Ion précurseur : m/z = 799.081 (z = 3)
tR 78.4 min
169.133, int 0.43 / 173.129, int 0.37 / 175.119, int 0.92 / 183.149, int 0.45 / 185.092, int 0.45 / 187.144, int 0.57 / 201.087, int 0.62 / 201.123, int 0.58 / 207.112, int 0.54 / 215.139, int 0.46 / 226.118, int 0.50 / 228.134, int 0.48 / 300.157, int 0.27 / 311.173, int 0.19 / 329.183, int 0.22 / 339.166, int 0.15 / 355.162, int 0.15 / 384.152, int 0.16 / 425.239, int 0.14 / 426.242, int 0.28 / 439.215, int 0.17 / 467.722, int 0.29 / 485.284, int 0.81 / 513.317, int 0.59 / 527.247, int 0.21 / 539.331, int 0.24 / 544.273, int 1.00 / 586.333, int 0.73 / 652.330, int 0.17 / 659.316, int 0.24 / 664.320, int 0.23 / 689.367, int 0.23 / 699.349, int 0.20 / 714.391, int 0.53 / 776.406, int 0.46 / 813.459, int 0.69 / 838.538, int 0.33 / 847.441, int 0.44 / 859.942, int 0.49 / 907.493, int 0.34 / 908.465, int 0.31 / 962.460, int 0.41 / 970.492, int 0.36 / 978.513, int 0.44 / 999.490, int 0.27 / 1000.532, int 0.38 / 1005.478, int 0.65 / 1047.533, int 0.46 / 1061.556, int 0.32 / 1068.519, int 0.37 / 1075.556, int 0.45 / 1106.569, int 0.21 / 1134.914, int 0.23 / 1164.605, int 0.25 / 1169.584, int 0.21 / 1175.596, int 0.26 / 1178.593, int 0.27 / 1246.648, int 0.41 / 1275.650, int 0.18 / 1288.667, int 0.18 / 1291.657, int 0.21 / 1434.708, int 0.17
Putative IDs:
#1 EAVYTLGLNGGQLGHLLDPNGEK: highly likely, 90%
Mods: none
Formula: C105H167N29O35
Calculated mass: 2394.2179 Da
Matched intensity: 22%
Bond coverage: 8 of 22
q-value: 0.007
Protein: Inhibitor of Bruton tyrosine kinase (Ibtk, Q6ZPR6)
Location: 302-324
Organism: Mus musculus
Measured neutral mass: 2394.221 Da
Order not fixed by the main ion series: E1-A2, Y4-L6, G7-L8, Q12-D18, P19-K23
Peaks accounted for:
- y5, 544.273
- b2, 201.087
- y17^2, 859.942
- b11, 1075.556
- b8, 847.441
- y18-H2O^2, 907.493
- y10-H2O, 1061.556
- b3, 300.157
- y11-NH3, 1175.596
- y13^2, 689.367
- y5-NH3, 527.247
- y14, 1434.708
- y12-NH3^2, 652.330
- int. DPNG, 384.152

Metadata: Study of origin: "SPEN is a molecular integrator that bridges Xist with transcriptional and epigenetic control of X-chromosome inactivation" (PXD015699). Origin (species): Mus musculus. The study asks how the Xist-binding protein SPEN mediates gene silencing during X-chromosome loss of activity in mouse embryos and embryonic stem cells. Proteomics after GFP-trap pull-down from nuclear extracts was used to identify protein partners of SPEN's SPOC domain. Enzyme used for proteolysis: trypsin. The mass spectrometer used was Q Exactive HF-X, with HCD as the fragmentation method.